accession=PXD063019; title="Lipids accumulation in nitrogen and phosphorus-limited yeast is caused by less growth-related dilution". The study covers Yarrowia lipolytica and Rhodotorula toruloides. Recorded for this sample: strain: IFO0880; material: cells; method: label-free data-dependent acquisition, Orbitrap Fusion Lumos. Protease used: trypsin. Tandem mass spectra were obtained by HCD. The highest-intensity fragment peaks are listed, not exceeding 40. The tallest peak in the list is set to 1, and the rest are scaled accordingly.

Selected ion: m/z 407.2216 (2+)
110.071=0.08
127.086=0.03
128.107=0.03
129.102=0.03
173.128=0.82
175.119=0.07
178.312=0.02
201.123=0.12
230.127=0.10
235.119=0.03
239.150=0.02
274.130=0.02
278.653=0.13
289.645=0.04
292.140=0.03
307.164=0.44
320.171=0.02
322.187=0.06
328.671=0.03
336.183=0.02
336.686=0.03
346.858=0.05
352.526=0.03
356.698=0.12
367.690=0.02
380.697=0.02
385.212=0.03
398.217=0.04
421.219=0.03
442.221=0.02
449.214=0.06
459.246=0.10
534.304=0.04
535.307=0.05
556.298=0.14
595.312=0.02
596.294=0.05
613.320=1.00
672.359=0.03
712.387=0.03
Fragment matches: immonium H 110.071, a2 173.128, y1 175.119, b2 201.123, int(PH) 235.119, y4²⁺ 278.653, int(GPH) 292.140, y5²⁺ 307.164, y2 322.187, y6²⁺ 356.698, parent-H2O²⁺ 398.217, y3-NH3 442.221, y3 459.246, y4 556.298, y5-NH3 596.294, y5 613.320, y6 712.387
Rank 1: TVGPHFR
ID confidence: high
Elemental formula: C37H56N12O9; Calculated mass: 812.4293 Da; Precursor mass error: -0.8 ppm; Backbone bonds with an ion: 6 of 6; Neutral mass: 812.429 Da; Cleavage: one end was not made by the enzyme; Residues whose order the peaks leave open: none